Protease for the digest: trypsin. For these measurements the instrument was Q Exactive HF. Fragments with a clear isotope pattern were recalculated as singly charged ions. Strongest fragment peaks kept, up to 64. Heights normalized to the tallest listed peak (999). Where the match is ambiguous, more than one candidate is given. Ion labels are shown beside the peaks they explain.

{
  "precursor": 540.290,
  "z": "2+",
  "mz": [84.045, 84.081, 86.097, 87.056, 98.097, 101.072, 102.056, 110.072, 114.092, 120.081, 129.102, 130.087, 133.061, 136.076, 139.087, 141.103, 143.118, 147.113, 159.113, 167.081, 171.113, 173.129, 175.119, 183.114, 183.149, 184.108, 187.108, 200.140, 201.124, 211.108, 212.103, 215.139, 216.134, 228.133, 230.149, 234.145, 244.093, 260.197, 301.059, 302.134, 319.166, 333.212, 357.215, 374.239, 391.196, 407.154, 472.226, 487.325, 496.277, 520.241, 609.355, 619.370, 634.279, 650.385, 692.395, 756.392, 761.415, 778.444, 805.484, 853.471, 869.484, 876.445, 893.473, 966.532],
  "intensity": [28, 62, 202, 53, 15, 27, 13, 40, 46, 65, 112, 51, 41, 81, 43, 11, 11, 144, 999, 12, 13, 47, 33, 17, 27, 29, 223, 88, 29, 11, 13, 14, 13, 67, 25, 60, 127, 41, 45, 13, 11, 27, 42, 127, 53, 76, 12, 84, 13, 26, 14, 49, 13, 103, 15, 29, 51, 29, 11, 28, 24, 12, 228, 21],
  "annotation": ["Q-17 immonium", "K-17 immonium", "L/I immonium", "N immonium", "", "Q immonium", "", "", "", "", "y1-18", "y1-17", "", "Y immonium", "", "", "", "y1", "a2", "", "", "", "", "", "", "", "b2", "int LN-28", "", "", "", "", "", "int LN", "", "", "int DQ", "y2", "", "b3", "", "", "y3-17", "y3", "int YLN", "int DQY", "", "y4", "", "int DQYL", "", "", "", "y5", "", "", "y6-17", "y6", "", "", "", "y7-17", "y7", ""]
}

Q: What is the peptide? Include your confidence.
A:
1. SVDQYLNIK (prob. 0.99)

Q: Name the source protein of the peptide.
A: LSM complex subunit LSm2 (BJF96_g2137, A0A2J8FDN4), residues 31 to 39.